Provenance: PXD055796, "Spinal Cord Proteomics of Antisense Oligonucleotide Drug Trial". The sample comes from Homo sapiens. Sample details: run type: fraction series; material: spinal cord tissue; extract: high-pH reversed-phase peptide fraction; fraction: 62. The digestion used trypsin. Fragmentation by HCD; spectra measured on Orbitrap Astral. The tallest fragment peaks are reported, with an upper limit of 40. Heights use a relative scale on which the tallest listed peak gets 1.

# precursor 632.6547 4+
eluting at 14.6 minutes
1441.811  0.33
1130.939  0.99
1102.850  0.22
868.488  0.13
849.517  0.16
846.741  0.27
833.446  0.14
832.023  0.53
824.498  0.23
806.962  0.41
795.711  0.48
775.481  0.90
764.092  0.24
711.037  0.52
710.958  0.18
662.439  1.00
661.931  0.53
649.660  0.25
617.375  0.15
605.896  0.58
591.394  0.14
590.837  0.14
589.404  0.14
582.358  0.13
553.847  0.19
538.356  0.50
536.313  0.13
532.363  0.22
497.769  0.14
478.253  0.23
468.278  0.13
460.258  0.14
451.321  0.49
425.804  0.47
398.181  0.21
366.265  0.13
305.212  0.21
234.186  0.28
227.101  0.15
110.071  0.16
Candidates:
- [TMTpro]-LK[TMTpro]VNFLPEIITLSK[TMTpro]: 99%
Modifications: a TMTpro tag on the N-terminus, a TMTpro tag on K2 and a TMTpro tag on K14; Formula: C101[13C]21H206N20[15N]6O29; Monoisotopic mass: 2526.5971 Da; Intensity explained: 39%; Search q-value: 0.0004; Source protein: Cytoplasmic dynein 1 heavy chain 1 (DYNC1H1, Q14204); Species: Homo sapiens; Order not fixed by the main ion series: L1-K2, V3-N4, I10-L12
Peak assignments: 425.80 (b2++), 451.32 (y1), 532.36 (b4++), 538.36 (y2), 605.90 (b5++), 662.44 (b6++), 710.96 (b7++), 775.48 (b8++), 832.02 (b9++)